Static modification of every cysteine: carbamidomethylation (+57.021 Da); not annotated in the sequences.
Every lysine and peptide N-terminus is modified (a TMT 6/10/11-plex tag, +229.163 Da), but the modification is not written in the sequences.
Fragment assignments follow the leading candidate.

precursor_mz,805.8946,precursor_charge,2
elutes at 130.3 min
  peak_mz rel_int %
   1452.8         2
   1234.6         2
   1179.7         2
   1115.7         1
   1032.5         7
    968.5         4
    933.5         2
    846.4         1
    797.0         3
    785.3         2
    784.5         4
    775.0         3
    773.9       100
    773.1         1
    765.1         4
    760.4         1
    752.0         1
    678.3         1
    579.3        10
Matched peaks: 1032.5 = y9 | 579.3 = b3 +FSD | 678.3 = b4 +V | 1179.7 = b9 | 797.0 = precursor-18^2
Matches:
#1 FSDVSPM[Oxidation]GLPCR, strong, 90%
PTMs: oxidation on M7; Monoisotopic mass: 1609.7795 Da; Precursor mass error: -3.0 ppm; Backbone bonds with an ion: 3 of 11; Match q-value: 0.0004; Protein: Cytochrome P450 2B3 (Cyp2b3, P13107); Organism: Rattus norvegicus; Precursor neutral mass: 1609.775 Da

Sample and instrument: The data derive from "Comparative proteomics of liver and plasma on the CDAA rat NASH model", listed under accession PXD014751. The material is from Rattus norvegicus. Protein digestion was performed with trypsin. Acquisition: CID on Orbitrap Fusion Lumos. Fragment tolerance: 0.5 m/z.